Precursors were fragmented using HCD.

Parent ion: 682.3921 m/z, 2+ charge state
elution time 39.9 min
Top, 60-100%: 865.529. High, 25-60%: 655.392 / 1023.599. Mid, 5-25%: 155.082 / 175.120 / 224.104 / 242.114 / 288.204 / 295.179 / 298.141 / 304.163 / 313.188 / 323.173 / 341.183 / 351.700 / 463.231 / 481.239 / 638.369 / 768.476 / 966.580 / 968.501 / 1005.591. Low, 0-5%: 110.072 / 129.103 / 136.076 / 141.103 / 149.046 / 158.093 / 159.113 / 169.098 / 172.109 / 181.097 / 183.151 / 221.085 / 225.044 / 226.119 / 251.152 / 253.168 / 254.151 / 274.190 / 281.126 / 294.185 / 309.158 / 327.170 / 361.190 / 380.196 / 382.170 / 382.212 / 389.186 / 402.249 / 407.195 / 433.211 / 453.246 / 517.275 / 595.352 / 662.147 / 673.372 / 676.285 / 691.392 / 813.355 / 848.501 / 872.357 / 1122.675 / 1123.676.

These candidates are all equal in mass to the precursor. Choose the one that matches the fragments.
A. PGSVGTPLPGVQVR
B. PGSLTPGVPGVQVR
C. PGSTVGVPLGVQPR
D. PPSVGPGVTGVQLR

A
Per candidate, the matched b and y ions number 12 for A, 7 for B, 5 for C and 2 for D.

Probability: 99%
Identified fragments:
* 865.529 = y8
* 655.392 = y6
* 1023.599 = y10
* 224.104 = b3-H2O
* 481.239 = b6-H2O
* 242.114 = b3
* 323.173 = b4-H2O
* 155.082 = b2
* 175.120 = y1
* 313.188 = a4
* 1005.591 = y10-H2O
* 966.580 = y9
* 638.369 = y6-NH3
* 768.476 = y7
* 341.183 = b4
* 1123.676 = y11 isotope
* 380.196 = b5-H2O
* 1122.675 = y11
* 402.249 = y3
* 382.212 = internal PGVQ
* 848.501 = y8-NH3
* 254.151 = internal PGV
* 158.093 = y1-NH3
* 274.190 = y2